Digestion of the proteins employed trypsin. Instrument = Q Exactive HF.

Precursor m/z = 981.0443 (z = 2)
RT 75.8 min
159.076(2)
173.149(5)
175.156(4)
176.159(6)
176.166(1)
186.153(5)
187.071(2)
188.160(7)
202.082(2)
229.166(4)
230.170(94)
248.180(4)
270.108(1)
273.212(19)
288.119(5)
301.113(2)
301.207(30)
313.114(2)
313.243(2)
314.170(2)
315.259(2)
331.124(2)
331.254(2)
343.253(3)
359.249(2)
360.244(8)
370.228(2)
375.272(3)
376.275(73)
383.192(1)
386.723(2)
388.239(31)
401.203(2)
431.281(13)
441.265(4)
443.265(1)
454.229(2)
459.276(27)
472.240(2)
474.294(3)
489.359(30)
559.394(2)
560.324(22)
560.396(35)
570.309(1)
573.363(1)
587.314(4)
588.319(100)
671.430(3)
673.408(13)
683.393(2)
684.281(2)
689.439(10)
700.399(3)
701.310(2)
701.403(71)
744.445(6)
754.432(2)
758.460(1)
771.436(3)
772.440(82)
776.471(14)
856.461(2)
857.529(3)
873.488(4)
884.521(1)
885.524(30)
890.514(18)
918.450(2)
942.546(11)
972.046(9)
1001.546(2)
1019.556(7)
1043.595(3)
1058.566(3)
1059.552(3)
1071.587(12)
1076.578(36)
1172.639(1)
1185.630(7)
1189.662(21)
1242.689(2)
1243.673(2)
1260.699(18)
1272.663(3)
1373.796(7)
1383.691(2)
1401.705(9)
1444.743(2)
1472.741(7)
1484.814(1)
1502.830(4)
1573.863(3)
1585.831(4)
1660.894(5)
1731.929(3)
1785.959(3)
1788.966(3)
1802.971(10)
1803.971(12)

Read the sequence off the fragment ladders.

Precursor record: m/z 981.0443 | charge 2+ | neutral mass 1960.074 Da.

For the y series, read from the C-terminus and start from water plus a proton (19.018):
y1 376.275: +357.257 = K(+229.16)
y2 489.359: +113.084 = L/I
y3 560.396: +71.037 = A
y4 689.439: +129.043 = E
y5 776.471: +87.032 = S
y6 890.514: +114.043 = N
y7 1019.556: +129.042 = E
y8 1076.578: +57.022 = G
y9 1189.662: +113.084 = L/I
y10 1260.699: +71.037 = A
y12 1502.830: +242.131 = possibly E + L/I
y13 1573.863: +71.033 = A
y14 1660.894: +87.031 = S
Going from the last y ion to the whole peptide (MH+): 300.19 = A with the terminal +229.16

b ions: N-terminus first, starting mass one proton (1.007):
b1 301.207: +300.200 = A with the terminal +229.16
b2 388.239: +87.032 = S
b3 459.276: +71.037 = A
b4 588.319: +129.043 = E
b5 701.403: +113.084 = L/I
b6 772.440: +71.037 = A
b7 885.524: +113.084 = L/I
b8 942.546: +57.022 = G
b9 1071.587: +129.041 = E
b10 1185.630: +114.043 = N
b11 1272.663: +87.033 = S
b12 1401.705: +129.042 = E
b13 1472.741: +71.036 = A
b14 1585.831: +113.090 = L/I
From the last b ion to the whole peptide (MH+ - H2O): 357.24 = K(+229.16)

We match the spectrum to (tmt)-ASAELALGENSEALK(tmt), calculated mass 1960.088 Da. The masses do not tell L from I, so that choice is not read from the ladders.

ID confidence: firm, 99%
Ion assignments:
- 159.076: internal SA
- 187.071: internal GE
- 202.082: internal NS
- 230.170: tag ion
- 270.108: internal SAE-H2O
- 273.212: a1
- 288.119: internal SAE
- 301.113: internal GEN
- 301.207: b1
- 313.114: internal ENS-H2O
- 314.170: internal AEL
- 331.124: internal ENS
- 359.249: y1-NH3
- 360.244: a2
- 370.228: b2-H2O
- 376.275: y1
- 388.239: b2
- 401.203: internal SAEL
- 431.281: a3
- 441.265: b3-H2O
- 459.276: b3
- 489.359: y2
- 560.324: a4
- 560.396: y3
- 570.309: b4-H2O
- 588.319: b4
- 671.430: y4-H2O
- 673.408: a5
- 683.393: b5-H2O
- 689.439: y4
- 701.403: b5
- 744.445: a6
- 754.432: b6-H2O
- 758.460: y5-H2O
- 772.440: b6
- 776.471: y5
- 857.529: a7
- 873.488: y6-NH3
- 885.524: b7
- 890.514: y6
- 942.546: b8
- 972.046: precursor-H2O 2+
- 1001.546: y7-H2O
- 1019.556: y7
- 1043.595: a9
- 1058.566: y8-H2O
- 1059.552: y8-NH3
- 1071.587: b9
- 1076.578: y8
- 1172.639: y9-NH3
- 1185.630: b10
- 1189.662: y9
- 1242.689: y10-H2O
- 1243.673: y10-NH3
- 1260.699: y10
- 1272.663: b11
- 1383.691: b12-H2O
- 1401.705: b12
- 1444.743: a13
- 1472.741: b13
- 1484.814: y12-H2O
- 1502.830: y12
- 1573.863: y13
- 1585.831: b14
- 1660.894: y14